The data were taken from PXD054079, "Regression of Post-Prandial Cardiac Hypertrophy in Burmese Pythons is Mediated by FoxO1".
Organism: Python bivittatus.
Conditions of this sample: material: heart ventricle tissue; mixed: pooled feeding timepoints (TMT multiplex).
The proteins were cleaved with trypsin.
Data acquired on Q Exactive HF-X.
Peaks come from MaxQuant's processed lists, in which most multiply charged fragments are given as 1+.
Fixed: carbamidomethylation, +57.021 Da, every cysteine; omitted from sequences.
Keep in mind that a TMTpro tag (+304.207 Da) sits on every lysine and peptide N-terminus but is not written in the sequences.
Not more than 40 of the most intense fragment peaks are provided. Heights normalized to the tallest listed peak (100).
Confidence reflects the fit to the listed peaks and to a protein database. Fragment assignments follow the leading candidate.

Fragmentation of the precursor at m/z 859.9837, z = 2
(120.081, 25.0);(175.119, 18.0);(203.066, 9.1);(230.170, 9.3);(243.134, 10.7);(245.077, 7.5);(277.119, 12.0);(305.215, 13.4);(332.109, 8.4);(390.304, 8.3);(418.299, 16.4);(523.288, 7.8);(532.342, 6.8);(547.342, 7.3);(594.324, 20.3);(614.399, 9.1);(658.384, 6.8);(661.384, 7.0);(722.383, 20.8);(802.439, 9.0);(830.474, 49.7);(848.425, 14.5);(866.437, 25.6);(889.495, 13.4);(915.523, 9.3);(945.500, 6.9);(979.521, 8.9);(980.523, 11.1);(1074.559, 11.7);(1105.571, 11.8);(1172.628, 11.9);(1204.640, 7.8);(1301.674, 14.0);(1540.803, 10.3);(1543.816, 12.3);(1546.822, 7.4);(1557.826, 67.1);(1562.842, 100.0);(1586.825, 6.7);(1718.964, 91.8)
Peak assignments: 1718.964: p | 830.474: y7 | 175.119: y1 | 418.299: b1 | 1301.674: y11 | 889.495: b5 | 305.215: tag ion | 1172.628: y10 | 1105.571: b7 | 614.399: y5 | 332.109: int(DSE) | 390.304: a1 | 1204.640: b8 | 547.342: b2 | 661.384: b3 | 945.500: y8
Call: LENLDSEVVQLR
Confidence: 99%
Modifications: only the fixed ones; Error: -0.4 ppm; Bond coverage: 8 of 11; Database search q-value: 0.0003; From protein: Polymerase delta-interacting protein 2 (POLDIP2, A0A9F2WKL0); Protein positions: 239-250; Precursor neutral mass: 1717.953 Da; Order taken from the database: S6-E7, V9-L11